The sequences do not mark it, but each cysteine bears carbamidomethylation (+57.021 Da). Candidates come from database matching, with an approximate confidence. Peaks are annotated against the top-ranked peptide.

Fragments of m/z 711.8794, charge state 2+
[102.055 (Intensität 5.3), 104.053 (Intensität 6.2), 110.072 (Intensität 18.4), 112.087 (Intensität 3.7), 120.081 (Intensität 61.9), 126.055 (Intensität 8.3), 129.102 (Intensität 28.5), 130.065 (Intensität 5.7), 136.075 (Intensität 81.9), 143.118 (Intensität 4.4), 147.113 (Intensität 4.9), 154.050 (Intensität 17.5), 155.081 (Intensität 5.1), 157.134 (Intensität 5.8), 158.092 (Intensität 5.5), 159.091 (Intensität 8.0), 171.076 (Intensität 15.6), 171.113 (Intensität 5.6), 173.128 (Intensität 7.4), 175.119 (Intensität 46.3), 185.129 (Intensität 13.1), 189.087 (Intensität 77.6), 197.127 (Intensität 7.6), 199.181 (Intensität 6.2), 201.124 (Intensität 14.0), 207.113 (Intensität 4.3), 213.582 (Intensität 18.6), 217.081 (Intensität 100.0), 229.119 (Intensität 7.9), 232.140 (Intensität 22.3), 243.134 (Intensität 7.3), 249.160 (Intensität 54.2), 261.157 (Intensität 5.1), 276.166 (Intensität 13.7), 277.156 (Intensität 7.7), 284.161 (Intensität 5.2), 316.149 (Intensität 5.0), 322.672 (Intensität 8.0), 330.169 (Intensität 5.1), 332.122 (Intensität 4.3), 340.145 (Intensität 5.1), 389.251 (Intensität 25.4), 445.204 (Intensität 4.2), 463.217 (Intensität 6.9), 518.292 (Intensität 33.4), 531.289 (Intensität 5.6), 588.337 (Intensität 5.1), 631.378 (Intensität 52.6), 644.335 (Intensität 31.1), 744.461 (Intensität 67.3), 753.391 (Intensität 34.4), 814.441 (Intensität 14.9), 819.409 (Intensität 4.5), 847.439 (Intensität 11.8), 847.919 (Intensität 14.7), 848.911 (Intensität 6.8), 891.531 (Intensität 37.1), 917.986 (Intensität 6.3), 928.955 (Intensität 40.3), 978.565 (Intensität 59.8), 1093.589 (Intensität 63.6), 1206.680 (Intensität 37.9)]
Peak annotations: 175.119 -> y1, 276.166 -> y2, 389.251 -> y3, 518.292 -> y4, 631.378 -> y5, 744.461 -> y6, 891.531 -> y7, 978.565 -> y8, 1093.589 -> y9, 1206.680 -> y10, 217.081 -> b2, 330.169 -> b3, 158.092 -> y1-NH3, 189.087 -> a2, 201.124 -> LD-CO internal, 229.119 -> LD internal, 243.134 -> EL internal, 316.149 -> LDS internal, 463.217 -> LDSF internal, 102.055 -> imm(E), 112.087 -> imm(R-NH3), 120.081 -> imm(F)
Potential peptides:
1. SELDSFLIEITR | 0.99
Mods: none | Molecular formula: C63H103N15O22 | Theoretical neutral mass: 1421.7402 Da | Precursor mass error: +2.8 ppm | Matched intensity: 57% | Bond coverage: 10 of 11 | Species: Dreissena polymorpha | Precursor neutral mass: 1421.744 Da | Stretches of unproven order: S1-E2

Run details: The sample under study is from Dreissena polymorpha. For digestion, trypsin was used. Data acquired on Q Exactive HF.